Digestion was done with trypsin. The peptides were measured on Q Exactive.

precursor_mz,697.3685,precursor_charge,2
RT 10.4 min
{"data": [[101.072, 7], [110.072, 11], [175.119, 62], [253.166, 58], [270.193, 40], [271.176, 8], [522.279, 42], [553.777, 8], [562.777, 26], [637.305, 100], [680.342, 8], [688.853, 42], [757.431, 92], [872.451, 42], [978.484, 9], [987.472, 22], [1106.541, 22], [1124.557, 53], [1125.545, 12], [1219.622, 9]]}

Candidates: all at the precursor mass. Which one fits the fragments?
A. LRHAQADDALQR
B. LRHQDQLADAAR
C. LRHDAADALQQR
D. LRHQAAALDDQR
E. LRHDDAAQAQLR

Option E: LRHDDAAQAQLR.

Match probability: 0.99
Ions assigned: 101.072 imm. Q | 110.072 imm. H | 175.119 y1 | 253.166 b2-NH3 | 270.193 b2 | 271.176 y2-NH3 | 522.279 b4 | 553.777 b10(2+) | 562.777 y10(2+) | 637.305 b5 | 688.853 precursor-NH3(2+) | 757.431 y7 | 872.451 y8 | 978.484 b9 | 987.472 y9 | 1106.541 b10 | 1124.557 y10 | 1219.622 b11